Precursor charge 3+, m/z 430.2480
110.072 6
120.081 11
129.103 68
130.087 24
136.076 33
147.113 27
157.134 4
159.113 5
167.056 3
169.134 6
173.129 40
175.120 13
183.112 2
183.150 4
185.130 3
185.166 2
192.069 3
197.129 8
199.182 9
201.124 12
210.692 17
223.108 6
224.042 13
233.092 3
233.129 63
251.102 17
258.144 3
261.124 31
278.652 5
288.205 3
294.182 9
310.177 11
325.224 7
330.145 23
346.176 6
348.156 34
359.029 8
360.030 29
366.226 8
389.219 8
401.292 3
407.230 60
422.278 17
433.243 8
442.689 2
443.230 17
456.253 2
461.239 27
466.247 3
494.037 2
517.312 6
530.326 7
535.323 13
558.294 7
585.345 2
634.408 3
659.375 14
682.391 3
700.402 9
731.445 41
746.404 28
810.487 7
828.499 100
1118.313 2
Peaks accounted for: y1 at 147.11, y2 at 310.18, y3 at 407.23, y4 at 535.32, y6 at 731.45, y6 2+ at 366.23, y7 at 828.50, b2 at 261.12, b3 at 348.16, b4 at 461.24, b5 at 558.29, y1-H2O at 129.10, y1-NH3 at 130.09, y3-H2O at 389.22, y4-H2O at 517.31, b3-H2O at 330.15, b4-H2O at 443.23, b8-NH3 2+ at 433.24, a2 at 233.13, PV-CO internal at 169.13, SL-CO internal at 173.13, SL-H2O internal at 183.11, PV internal at 197.13, SL internal at 201.12, YS-CO internal at 223.11, YS-H2O internal at 233.09, YS internal at 251.10, PPV internal at 294.18, PVK internal at 325.22, PPVK internal at 422.28, PPVKPY internal at 682.39, imm Y at 136.08
Match: PYSLPPVKPYK - very strong
Mods: none
Theoretical neutral mass: 1287.7227 Da
Mass error: -0.4 ppm
Share of listed intensity explained: 76%
Bonds covered: 8 of 10
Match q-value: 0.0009
Source protein: Surfactin synthase subunit 3 (srfAC, Q08787)
Species: Bacillus subtilis
Order taken from the database: P1-Y2, P6-V7

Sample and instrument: The sample was obtained from Bacillus subtilis subsp. subtilis str. 168. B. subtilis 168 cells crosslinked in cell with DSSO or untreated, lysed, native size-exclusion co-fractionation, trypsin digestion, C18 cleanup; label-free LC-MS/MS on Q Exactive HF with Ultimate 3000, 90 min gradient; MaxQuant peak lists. Experimental condition: strain: 168. Digested with trypsin.